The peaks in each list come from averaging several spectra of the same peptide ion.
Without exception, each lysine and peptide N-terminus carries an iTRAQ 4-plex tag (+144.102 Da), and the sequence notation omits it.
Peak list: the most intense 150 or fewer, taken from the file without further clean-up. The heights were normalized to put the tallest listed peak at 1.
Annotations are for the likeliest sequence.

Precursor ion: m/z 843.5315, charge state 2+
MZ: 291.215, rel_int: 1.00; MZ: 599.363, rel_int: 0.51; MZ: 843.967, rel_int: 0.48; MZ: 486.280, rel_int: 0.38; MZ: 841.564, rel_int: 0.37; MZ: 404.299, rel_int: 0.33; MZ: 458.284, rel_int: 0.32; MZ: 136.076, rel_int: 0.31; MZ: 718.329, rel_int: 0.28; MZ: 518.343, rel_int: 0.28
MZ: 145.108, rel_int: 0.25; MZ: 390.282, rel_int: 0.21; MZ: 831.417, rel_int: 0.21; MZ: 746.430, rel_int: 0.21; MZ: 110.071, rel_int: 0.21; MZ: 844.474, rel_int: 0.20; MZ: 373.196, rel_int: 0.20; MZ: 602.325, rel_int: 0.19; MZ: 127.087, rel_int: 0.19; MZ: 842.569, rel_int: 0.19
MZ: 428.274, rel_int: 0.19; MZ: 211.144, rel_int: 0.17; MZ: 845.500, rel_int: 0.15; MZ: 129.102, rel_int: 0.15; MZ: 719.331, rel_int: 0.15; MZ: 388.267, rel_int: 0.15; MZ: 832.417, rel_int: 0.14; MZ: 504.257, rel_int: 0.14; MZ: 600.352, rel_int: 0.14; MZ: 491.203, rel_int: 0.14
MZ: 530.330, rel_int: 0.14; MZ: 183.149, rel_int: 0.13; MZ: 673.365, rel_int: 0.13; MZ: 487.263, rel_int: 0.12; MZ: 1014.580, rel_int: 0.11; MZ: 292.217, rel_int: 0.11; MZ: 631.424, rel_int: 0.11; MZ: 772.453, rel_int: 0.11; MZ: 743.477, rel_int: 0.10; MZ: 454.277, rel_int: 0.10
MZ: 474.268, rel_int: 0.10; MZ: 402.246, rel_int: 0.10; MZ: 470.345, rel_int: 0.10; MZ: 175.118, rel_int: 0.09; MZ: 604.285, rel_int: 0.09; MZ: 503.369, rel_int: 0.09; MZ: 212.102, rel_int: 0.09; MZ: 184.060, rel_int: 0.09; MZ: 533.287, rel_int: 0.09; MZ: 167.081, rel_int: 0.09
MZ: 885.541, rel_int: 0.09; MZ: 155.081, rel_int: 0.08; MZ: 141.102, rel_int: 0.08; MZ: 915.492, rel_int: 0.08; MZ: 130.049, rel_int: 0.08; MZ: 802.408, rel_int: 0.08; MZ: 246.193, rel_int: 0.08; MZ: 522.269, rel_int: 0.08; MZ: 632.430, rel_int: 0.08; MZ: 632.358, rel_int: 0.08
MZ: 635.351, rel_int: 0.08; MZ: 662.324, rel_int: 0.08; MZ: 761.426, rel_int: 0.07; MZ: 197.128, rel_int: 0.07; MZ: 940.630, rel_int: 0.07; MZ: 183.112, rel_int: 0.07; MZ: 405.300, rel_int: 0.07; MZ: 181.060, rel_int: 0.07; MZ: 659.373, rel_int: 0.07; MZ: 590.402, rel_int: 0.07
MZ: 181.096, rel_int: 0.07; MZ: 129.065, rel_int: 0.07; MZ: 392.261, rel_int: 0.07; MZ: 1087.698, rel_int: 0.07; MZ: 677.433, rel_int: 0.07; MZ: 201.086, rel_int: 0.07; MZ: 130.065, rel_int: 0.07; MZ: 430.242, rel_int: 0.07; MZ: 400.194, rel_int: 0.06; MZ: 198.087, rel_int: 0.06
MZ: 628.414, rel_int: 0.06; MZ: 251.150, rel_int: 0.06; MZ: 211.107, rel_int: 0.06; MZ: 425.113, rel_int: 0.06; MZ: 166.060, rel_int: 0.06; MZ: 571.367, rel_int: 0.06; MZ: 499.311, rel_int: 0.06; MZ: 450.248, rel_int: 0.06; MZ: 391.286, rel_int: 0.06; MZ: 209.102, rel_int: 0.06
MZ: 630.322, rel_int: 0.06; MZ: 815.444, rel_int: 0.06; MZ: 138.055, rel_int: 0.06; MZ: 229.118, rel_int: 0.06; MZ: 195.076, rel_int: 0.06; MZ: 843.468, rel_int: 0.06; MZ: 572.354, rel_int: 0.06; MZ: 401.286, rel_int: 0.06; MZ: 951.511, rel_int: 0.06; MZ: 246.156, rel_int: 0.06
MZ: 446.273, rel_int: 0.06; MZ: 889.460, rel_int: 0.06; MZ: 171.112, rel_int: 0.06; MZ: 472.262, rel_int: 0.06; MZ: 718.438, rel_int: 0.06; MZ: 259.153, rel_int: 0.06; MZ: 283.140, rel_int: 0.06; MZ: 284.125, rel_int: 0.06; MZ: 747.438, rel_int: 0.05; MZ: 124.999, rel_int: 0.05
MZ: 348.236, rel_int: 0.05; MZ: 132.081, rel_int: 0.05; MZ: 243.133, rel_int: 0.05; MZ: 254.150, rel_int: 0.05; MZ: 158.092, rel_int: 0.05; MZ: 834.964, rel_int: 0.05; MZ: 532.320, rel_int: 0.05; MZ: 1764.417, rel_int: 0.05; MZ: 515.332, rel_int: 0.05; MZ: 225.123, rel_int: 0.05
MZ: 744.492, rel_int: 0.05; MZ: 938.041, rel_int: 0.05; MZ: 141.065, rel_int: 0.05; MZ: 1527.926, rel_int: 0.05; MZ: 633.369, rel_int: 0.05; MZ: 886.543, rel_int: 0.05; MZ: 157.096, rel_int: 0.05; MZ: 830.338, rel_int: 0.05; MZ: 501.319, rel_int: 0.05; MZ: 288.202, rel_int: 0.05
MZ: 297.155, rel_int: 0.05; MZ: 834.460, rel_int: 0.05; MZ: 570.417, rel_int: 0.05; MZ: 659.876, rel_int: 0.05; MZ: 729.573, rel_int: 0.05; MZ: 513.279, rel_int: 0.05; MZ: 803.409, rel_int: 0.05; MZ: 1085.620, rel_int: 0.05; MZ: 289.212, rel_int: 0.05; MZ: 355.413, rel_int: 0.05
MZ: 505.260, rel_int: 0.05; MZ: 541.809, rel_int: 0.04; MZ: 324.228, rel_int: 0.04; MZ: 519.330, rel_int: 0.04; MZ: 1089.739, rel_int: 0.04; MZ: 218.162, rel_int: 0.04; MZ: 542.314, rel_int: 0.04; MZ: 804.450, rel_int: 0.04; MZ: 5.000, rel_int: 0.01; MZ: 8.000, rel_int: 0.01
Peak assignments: [(145.108, "whole tag"), (259.153, "b1"), (291.215, "y1"), (292.217, "y1 isotope"), (324.228, "int. PLI"), (373.196, "b2"), (404.299, "y2"), (405.300, "y2 isotope"), (458.284, "a3"), (486.280, "b3"), (501.319, "y3-NH3"), (518.343, "y3"), (571.367, "a4"), (599.363, "b4"), (631.424, "y4"), (632.430, "y4 isotope"), (718.438, "a5"), (746.430, "b5"), (747.438, "b5 isotope"), (841.564, "y6"), (842.569, "y6 isotope"), (845.500, "b6"), (940.630, "y7"), (1087.698, "y8")]
Possible identities: {"NNLLFVPLINIK": "99%"}
Bonds covered: 10 of 11 | Order not shown by the fragments: P7-L8

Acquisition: Biological source: Plasmodium falciparum. Fragmentation = HCD.